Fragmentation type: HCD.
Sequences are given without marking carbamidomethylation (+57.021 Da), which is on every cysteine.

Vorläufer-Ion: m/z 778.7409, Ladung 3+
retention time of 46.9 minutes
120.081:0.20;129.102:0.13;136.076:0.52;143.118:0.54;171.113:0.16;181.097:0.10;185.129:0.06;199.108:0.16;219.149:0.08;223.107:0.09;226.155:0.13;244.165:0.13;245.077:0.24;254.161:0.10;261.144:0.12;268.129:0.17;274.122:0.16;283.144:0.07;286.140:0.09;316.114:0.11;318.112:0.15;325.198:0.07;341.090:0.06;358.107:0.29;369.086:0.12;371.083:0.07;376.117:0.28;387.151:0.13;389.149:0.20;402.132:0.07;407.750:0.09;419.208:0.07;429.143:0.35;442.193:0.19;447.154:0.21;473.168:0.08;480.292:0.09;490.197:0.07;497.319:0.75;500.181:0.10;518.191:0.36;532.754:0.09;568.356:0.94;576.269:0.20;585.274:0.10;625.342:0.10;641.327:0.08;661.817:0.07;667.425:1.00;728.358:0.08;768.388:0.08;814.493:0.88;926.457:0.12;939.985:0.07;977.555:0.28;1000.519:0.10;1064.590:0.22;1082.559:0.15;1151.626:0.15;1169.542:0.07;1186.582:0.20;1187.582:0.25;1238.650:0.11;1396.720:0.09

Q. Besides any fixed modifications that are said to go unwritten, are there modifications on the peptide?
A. No, none to report.

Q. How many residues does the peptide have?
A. Peptide length = 22 residues.

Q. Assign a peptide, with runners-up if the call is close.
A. GIPTSPKQESASSSYFVAPRPK
P(correct): 0.99
Alternative assignments: none

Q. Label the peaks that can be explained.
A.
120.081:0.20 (F immonium);129.102:0.13 (y1-H2O);136.076:0.52 (Y immonium);143.118:0.54 (a2);171.113:0.16 (b2);181.097:0.10 (int PT-H2O);185.129:0.06 (?);199.108:0.16 (int PT);219.149:0.08 (?);223.107:0.09 (?);226.155:0.13 (y2-H2O);244.165:0.13 (y2);245.077:0.24 (?);254.161:0.10 (int PR);261.144:0.12 (?);268.129:0.17 (int PTS-H2O);274.122:0.16 (?);283.144:0.07 (?);286.140:0.09 (int PTS);316.114:0.11 (?);318.112:0.15 (?);325.198:0.07 (int APR);341.090:0.06 (?);358.107:0.29 (?);369.086:0.12 (?);371.083:0.07 (?);376.117:0.28 (?);387.151:0.13 (?);389.149:0.20 (?);402.132:0.07 (?);407.750:0.09 (y7++);419.208:0.07 (?);429.143:0.35 (?);442.193:0.19 (?);447.154:0.21 (?);473.168:0.08 (?);480.292:0.09 (y4-NH3);490.197:0.07 (?);497.319:0.75 (y4);500.181:0.10 (?);518.191:0.36 (?);532.754:0.09 (?);568.356:0.94 (y5);576.269:0.20 (?);585.274:0.10 (?);625.342:0.10 (?);641.327:0.08 (int PKQESA);661.817:0.07 (?);667.425:1.00 (y6);728.358:0.08 (?);768.388:0.08 (?);814.493:0.88 (y7);926.457:0.12 (?);939.985:0.07 (y17++);977.555:0.28 (y8);1000.519:0.10 (?);1064.590:0.22 (y9);1082.559:0.15 (y20++);1151.626:0.15 (y10);1169.542:0.07 (?);1186.582:0.20 (?);1187.582:0.25 (?);1238.650:0.11 (y11);1396.720:0.09 (y13)

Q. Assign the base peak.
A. m/z: 667.425 | Ion: y6 | Description: the last 6 residues (VAPRPK), charge 1+

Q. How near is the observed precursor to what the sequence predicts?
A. By calculation the m/z is 778.7411, which means an error of -0.3 ppm.